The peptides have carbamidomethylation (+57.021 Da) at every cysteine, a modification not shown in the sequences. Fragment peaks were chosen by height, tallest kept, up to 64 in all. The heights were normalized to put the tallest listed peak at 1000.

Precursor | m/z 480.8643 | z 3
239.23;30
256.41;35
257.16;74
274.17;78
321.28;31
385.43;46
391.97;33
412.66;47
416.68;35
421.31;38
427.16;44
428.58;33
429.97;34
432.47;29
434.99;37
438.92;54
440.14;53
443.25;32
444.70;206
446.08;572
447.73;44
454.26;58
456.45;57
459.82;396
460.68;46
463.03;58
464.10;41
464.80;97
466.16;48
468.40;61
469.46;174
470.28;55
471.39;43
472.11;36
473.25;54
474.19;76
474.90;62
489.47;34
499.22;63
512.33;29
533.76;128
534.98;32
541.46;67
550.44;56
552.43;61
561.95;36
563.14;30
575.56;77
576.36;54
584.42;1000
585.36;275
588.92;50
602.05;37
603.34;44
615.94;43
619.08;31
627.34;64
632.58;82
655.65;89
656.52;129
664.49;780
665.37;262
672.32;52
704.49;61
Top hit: LCTHEQMM(ox)CSK (likely); alternatively LCTHEQM(ox)MCSK (unlikely)
Protein match: Cochlin (Coch, Q62507) | Taxon: Mus musculus | Neutral mass: 1439.571 Da
Identified fragments, assuming the first:
239.23;30 [?]
256.41;35 [?]
257.16;74 [?]
274.17;78 [b2]
321.28;31 [?]
385.43;46 [?]
391.97;33 [?]
412.66;47 [?]
416.68;35 [?]
421.31;38 [?]
427.16;44 [?]
428.58;33 [?]
429.97;34 [?]
432.47;29 [?]
434.99;37 [?]
438.92;54 [?]
440.14;53 [?]
443.25;32 [?]
444.70;206 [?]
446.08;572 [?]
447.73;44 [?]
454.26;58 [?]
456.45;57 [?]
459.82;396 [?]
460.68;46 [?]
463.03;58 [?]
464.10;41 [?]
464.80;97 [?]
466.16;48 [?]
468.40;61 [?]
469.46;174 [?]
470.28;55 [?]
471.39;43 [?]
472.11;36 [?]
473.25;54 [?]
474.19;76 [?]
474.90;62 [?]
489.47;34 [?]
499.22;63 [?]
512.33;29 [?]
533.76;128 [y8++]
534.98;32 [?]
541.46;67 [?]
550.44;56 [?]
552.43;61 [?]
561.95;36 [?]
563.14;30 [?]
575.56;77 [?]
576.36;54 [?]
584.42;1000 [y9++]
585.36;275 [?]
588.92;50 [?]
602.05;37 [?]
603.34;44 [?]
615.94;43 [?]
619.08;31 [?]
627.34;64 [?]
632.58;82 [?]
655.65;89 [y10-H2O++ or y10-NH3++]
656.52;129 [?]
664.49;780 [y10++]
665.37;262 [?]
672.32;52 [y5]
704.49;61 [?]

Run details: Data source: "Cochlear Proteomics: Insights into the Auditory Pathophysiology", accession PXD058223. Origin (species): Mus musculus. Cochleae lysed in 8 M urea, reduced with DTT, alkylated with iodoacetamide, trypsin digested, C18 desalted; nano-LC-MS/MS on an LTQ Orbitrap Velos, data-dependent acquisition, label-free quantification. Sample details: strain: BALB/c; material: cochlea. The protease used was trypsin. Acquired on LTQ Orbitrap Velos with CID. Low-resolution MS/MS; allow 0.5 m/z on fragment masses.